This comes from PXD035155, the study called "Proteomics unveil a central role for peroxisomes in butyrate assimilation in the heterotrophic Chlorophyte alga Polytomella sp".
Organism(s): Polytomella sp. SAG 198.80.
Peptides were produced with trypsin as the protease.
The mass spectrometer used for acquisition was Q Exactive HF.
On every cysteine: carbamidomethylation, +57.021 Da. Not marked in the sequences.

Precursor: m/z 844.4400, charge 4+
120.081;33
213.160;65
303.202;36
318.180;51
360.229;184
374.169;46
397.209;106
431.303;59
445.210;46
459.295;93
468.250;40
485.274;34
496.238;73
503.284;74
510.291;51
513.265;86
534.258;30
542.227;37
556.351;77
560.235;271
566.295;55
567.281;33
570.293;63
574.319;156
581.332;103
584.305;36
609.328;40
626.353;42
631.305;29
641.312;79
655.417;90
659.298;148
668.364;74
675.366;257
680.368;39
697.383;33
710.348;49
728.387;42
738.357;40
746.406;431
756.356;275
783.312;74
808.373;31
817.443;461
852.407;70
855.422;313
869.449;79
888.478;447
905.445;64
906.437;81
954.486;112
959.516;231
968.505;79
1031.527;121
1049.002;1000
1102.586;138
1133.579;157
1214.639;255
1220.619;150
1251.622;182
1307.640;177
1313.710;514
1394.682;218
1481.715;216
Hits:
1) LVFVPVPFEADVPLGELASSSSSSAAAATAAEGVK | 99%
Formula: C151H240N36O51
Calculated mass: 3373.7293 Da
Error: +0.5 ppm
From protein: PB1 domain-containing protein (PPAR00522_LOCUS13407, A0A7S0V5M7)
Position in protein: 280-314
Order not fixed by the main ion series: L1-V2, P7-D11, P13-A18, A31-E32, G33-K35
Peak labels:
120.081;33 "imm F"
213.160;65 "b2"
303.202;36 "y3"
318.180;51 "unknown"
360.229;184 "b3"
374.169;46 "internal PFE"
397.209;106 "internal PLGE"
431.303;59 "a4"
445.210;46 "internal PFEA"
459.295;93 "b4"
468.250;40 "unknown"
485.274;34 "y5-H2O"
496.238;73 "unknown"
503.284;74 "y5"
510.291;51 "internal PLGEL"
513.265;86 "unknown"
534.258;30 "unknown"
542.227;37 "unknown"
556.351;77 "b5"
560.235;271 "internal PFEAD"
566.295;55 "unknown"
567.281;33 "unknown"
570.293;63 "internal PVPFE"
574.319;156 "y6"
581.332;103 "internal PLGELA"
584.305;36 "unknown"
609.328;40 "unknown"
626.353;42 "unknown"
631.305;29 "unknown"
641.312;79 "unknown"
655.417;90 "b6"
659.298;148 "unknown"
668.364;74 "unknown"
675.366;257 "y7"
680.368;39 "unknown"
697.383;33 "unknown"
710.348;49 "unknown"
728.387;42 "y8-H2O"
738.357;40 "unknown"
746.406;431 "y8"
756.356;275 "unknown"
783.312;74 "unknown"
808.373;31 "unknown"
817.443;461 "y9"
852.407;70 "unknown"
855.422;313 "unknown"
869.449;79 "unknown"
888.478;447 "y10"
905.445;64 "unknown"
906.437;81 "unknown"
954.486;112 "unknown"
959.516;231 "y11"
968.505;79 "unknown"
1031.527;121 "y23²⁺"
1049.002;1000 "unknown"
1102.586;138 "unknown"
1133.579;157 "y13"
1214.639;255 "b11"
1220.619;150 "y14"
1251.622;182 "unknown"
1307.640;177 "y15"
1313.710;514 "b12"
1394.682;218 "y16"
1481.715;216 "y17"